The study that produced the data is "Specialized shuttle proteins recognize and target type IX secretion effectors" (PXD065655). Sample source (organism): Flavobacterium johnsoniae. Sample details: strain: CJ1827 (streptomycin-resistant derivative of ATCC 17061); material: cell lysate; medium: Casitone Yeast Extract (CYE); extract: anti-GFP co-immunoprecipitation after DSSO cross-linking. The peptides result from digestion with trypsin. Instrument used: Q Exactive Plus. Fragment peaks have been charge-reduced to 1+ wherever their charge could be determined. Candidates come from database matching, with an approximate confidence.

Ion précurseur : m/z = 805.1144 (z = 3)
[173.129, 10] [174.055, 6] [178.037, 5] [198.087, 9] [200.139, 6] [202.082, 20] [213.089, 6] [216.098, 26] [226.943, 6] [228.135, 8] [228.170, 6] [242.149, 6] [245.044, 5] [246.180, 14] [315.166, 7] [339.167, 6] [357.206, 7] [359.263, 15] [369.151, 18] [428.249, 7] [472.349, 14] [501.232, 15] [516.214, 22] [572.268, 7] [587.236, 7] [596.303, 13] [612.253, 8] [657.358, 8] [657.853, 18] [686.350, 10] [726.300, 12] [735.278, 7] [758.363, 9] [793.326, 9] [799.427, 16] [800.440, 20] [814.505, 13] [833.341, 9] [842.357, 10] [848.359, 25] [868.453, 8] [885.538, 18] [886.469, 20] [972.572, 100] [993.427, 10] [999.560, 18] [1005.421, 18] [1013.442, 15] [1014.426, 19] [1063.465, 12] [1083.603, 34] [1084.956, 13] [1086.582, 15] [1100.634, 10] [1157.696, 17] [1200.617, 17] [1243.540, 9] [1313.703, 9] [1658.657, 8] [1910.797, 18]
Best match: KVGNTE(+57.02)LSISNLQSADQVLLVK
Probability correct: 0.55
Other contenders: (+57.02)-KVGNTELSISNLQSADQVLLVK (confidence 0.10); K(+57.02)VGNTELSISNLQSADQVLLVK (confidence 0.05)
The site of the modification is ambiguous.
Peak assignments (top candidate):
| m/z | ion |
|---|---|
| 198.087 | int(NT-H2O) |
| 200.139 | int(NL-CO) |
| 202.082 | int(SN) |
| 216.098 | int(NT) |
| 228.135 | int(NL) |
| 228.170 | b2 |
| 242.149 | int(LQ) |
| 246.180 | y2 |
| 315.166 | int(ISN) |
| 359.263 | y3 |
| 428.249 | int(ISNL) |
| 472.349 | y4 |
| 657.358 | b12(2+) |
| 686.350 | b6 |
| 799.427 | b7 |
| 814.505 | y7 |
| 868.453 | b8-H2O |
| 885.538 | y8 |
| 886.469 | b8 |
| 972.572 | y9 |
| 999.560 | b9 |
| 1083.603 | y10-NH3 |
| 1086.582 | b10 |
| 1100.634 | y10 |
| 1200.617 | b11 |
| 1313.703 | b12 |